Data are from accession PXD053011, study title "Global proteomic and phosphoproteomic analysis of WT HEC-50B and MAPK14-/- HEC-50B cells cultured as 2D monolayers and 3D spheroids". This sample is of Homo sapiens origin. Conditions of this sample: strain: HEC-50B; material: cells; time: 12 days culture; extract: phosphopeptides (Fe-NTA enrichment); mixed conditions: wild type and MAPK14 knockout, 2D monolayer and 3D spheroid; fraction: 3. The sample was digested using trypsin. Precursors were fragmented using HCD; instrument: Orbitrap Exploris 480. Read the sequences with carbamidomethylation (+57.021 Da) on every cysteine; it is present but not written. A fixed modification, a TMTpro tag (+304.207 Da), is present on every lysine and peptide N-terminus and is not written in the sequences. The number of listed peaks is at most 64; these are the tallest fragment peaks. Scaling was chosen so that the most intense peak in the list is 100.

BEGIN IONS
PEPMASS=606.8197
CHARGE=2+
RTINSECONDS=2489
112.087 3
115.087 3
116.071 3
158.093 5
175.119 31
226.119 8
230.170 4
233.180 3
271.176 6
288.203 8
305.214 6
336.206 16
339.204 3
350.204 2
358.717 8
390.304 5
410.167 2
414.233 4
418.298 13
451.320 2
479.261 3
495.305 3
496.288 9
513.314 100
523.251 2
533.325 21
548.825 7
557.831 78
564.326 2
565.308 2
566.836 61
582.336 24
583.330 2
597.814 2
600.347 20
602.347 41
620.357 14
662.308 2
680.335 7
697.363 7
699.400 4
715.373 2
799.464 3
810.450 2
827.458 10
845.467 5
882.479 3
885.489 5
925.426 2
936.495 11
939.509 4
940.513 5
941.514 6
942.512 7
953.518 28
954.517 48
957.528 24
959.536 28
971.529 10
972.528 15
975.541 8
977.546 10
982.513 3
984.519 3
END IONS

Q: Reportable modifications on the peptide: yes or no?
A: Reportable modification: yes; phosphorylation on S3.

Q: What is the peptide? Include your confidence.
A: LDS[+79.9663]PQIR
Match confidence: 0.99

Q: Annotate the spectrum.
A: y(4) = 513.314; parent-H3PO4^2+ = 557.831; b(3)-H3PO4 = 602.347; y(1) = 175.119; y(5)-H3PO4 = 582.336; b(2) = 533.325; b(1) = 418.298; b(5)-H3PO4 = 827.458; y(4)-NH3 = 496.288; y(2) = 288.203; int. PQ = 226.119; y(6)-H3PO4 = 697.363; y(2)-NH3 = 271.176; tag ion = 305.214; y(1)-NH3 = 158.093; a(1) = 390.304; b(4)-H3PO4 = 699.400; immonium R-NH3 = 112.087; y(4)-H2O = 495.305; int. PQI = 339.204; y(5)-H2O = 662.308; parent-H2O^2+ = 597.814

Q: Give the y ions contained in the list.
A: y1, y2 and y4.

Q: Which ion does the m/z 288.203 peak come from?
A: The annotation at m/z 288.203 is y(2), which stands for the last 2 residues (IR), charge 1+.